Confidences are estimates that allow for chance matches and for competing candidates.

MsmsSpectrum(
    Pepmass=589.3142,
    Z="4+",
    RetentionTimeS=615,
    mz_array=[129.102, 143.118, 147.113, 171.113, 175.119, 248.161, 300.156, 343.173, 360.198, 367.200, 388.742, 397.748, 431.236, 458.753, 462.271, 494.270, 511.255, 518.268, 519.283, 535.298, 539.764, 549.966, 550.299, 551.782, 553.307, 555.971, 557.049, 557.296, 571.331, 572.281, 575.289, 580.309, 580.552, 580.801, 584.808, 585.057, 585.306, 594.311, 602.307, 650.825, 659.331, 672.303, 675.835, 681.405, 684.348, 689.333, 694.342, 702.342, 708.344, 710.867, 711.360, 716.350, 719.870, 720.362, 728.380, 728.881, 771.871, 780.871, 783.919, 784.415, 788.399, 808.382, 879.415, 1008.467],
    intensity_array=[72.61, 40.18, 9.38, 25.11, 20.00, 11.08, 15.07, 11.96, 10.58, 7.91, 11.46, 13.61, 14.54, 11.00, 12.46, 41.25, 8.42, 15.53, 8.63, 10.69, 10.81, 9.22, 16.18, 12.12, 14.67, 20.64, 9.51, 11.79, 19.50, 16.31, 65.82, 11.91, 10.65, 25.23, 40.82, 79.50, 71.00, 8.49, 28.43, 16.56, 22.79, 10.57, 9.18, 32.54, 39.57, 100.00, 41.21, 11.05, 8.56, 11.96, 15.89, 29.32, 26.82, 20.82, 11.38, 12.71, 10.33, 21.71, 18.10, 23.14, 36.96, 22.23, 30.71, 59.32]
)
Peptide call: EGRPIKIENNTDAKVNGSANAR 99%
Mods: none | Matched intensity: 63% | Bonds covered: 18 of 21 | From protein: 4Fe-4S ferredoxin iron-sulfur binding domain-containing protein (Celly_1857, F0RCI3) | Protein's organism: Cellulophaga lytica | Observed mass: 2353.228 Da | Order not fixed by the main ion series: G2-R3, P4-I5, N20-A21
Fragment ions: y1 175.119; b3 343.173; y3 360.198; b7-H2O++ 388.742; b7++ 397.748; y4 431.236; y9++ 458.753; b8++ 462.271; y10++ 494.270; y5 518.268; b5-H2O 535.298; y11++ 551.782; b5 553.307; b15+++ 555.971; y21++++ 557.049; y21++++ 13C 557.296; y6 575.289; precursor-H2O++++ 584.808; precursor-NH3++++ 585.057; precursor-NH3++++ 13C 585.306; y12++ 602.307; y13++ 659.331; y7-NH3 672.303; b12-NH3++ 675.835; b6 681.405; b12++ 684.348; y7 689.333; b13-H2O++ 710.867; b13-NH3++ 711.360; y14++ 716.350; b13++ 719.870; y15-H2O++ 771.871; y15++ 780.871; b14++ 783.919; b14++ 13C 784.415; y8 788.399
Likely co-fragmented peptide: AVEANPETYGK, 2+, precursor 589.79. Ions: y1 147.113; b2 171.113; b3 300.156; y3 367.200; y6 694.342; y7 808.382; y8 879.415; y9 1008.467

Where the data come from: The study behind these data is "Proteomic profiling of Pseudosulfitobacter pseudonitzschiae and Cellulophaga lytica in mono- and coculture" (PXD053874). The study's record names Cellulophaga lytica and Pseudosulfitobacter pseudonitzschiae. Sample details: material: cells from agar colonies; medium: RMAR agar (1.2% agar). Digestion of the proteins employed trypsin. Tandem mass spectra were obtained on Orbitrap Exploris 480 by means of HCD fragmentation.